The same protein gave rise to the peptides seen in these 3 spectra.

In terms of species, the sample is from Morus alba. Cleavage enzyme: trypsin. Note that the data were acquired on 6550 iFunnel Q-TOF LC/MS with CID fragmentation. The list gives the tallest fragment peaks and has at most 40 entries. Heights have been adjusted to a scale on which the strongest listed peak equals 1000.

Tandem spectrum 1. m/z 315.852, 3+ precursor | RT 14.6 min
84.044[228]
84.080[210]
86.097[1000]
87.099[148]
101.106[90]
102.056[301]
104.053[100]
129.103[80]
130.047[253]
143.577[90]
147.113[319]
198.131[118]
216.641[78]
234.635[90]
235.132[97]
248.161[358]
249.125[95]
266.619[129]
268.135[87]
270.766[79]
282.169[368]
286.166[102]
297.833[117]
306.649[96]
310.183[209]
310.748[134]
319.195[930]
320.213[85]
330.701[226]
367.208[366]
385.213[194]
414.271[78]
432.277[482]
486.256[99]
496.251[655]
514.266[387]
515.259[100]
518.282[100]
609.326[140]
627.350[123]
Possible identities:
1) ERVELATK, 99%
Peak identities:
84.044[228] Imm-E-H2O
84.080[210] Imm-K-NH3
86.097[1000] Imm-L/I
87.099[148] unknown
101.106[90] Imm-K
102.056[301] a1
104.053[100] unknown
129.103[80] y1-H2O
130.047[253] unknown
143.577[90] b2++
147.113[319] y1
198.131[118] unknown
216.641[78] y4++
234.635[90] unknown
235.132[97] unknown
248.161[358] y2
249.125[95] b4-NH3++
266.619[129] unknown
268.135[87] b2-H2O
270.766[79] unknown
282.169[368] unknown
286.166[102] unknown
297.833[117] unknown
306.649[96] unknown
310.183[209] unknown
310.748[134] unknown
319.195[930] y3
320.213[85] unknown
330.701[226] y6++
367.208[366] b3-H2O
385.213[194] b3
414.271[78] y4-H2O
432.277[482] y4
486.256[99] unknown
496.251[655] b4-H2O
514.266[387] b4
515.259[100] unknown
518.282[100] unknown
609.326[140] b5-H2O
627.350[123] b5

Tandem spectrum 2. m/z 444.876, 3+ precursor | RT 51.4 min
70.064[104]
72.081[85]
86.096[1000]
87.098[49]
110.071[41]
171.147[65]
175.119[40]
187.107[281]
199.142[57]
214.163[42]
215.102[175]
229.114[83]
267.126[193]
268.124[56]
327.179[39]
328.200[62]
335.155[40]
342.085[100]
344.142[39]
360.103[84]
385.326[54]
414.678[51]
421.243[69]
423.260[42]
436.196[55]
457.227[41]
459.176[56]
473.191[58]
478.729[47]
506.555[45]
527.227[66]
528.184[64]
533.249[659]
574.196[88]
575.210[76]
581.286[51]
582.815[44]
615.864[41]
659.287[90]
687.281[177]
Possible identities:
1) DVEDDIIPTC(cam)R, 99%
Peak identities:
70.064[104] Imm-P
72.081[85] Imm-V
86.096[1000] Imm-L/I
87.098[49] Imm-L/I iso1
110.071[41] unknown
171.147[65] unknown
175.119[40] y1
187.107[281] a2
199.142[57] unknown
214.163[42] unknown
215.102[175] b2
229.114[83] unknown
267.126[193] y4++
268.124[56] unknown
327.179[39] unknown
328.200[62] unknown
335.155[40] y2
342.085[100] unknown
344.142[39] b3
360.103[84] int(EDD)
385.326[54] unknown
414.678[51] unknown
421.243[69] unknown
423.260[42] unknown
436.196[55] y3
457.227[41] int(DDII)
459.176[56] b4
473.191[58] unknown
478.729[47] unknown
506.555[45] unknown
527.227[66] unknown
528.184[64] unknown
533.249[659] y4
574.196[88] b5
575.210[76] unknown
581.286[51] unknown
582.815[44] unknown
615.864[41] unknown
659.287[90] a6
687.281[177] b6

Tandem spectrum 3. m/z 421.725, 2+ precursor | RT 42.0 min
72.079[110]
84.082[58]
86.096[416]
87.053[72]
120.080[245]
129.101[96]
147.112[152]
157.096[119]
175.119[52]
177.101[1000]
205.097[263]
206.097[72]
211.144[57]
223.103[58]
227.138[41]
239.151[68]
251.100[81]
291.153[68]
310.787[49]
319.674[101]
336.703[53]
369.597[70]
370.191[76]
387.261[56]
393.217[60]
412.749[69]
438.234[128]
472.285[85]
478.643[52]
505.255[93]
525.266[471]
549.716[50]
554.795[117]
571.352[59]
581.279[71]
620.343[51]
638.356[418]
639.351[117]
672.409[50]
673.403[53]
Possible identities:
1) GFLSYGAK, 99%
Peak identities:
72.079[110] unknown
84.082[58] unknown
86.096[416] Imm-L/I
87.053[72] unknown
120.080[245] Imm-F
129.101[96] y1-H2O
147.112[152] y1
157.096[119] unknown
175.119[52] unknown
177.101[1000] a2
205.097[263] b2
206.097[72] unknown
211.144[57] unknown
223.103[58] unknown
227.138[41] unknown
239.151[68] unknown
251.100[81] int(SY)
291.153[68] unknown
310.787[49] unknown
319.674[101] unknown
336.703[53] unknown
369.597[70] unknown
370.191[76] unknown
387.261[56] unknown
393.217[60] y7++
412.749[69] unknown
438.234[128] y4
472.285[85] unknown
478.643[52] unknown
505.255[93] unknown
525.266[471] y5
549.716[50] unknown
554.795[117] unknown
571.352[59] unknown
581.279[71] unknown
620.343[51] y6-H2O
638.356[418] y6
639.351[117] unknown
672.409[50] unknown
673.403[53] unknown

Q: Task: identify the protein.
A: NADP-dependent oxidoreductase domain-containing protein (L484_022319, W9QJ44, Morus notabilis).

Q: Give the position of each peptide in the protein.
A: ERVELATK (82-89), DVEDDIIPTCR (190-200), GFLSYGAK (215-222).

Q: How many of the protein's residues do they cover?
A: covered=27; length=344 residues; coverage=8%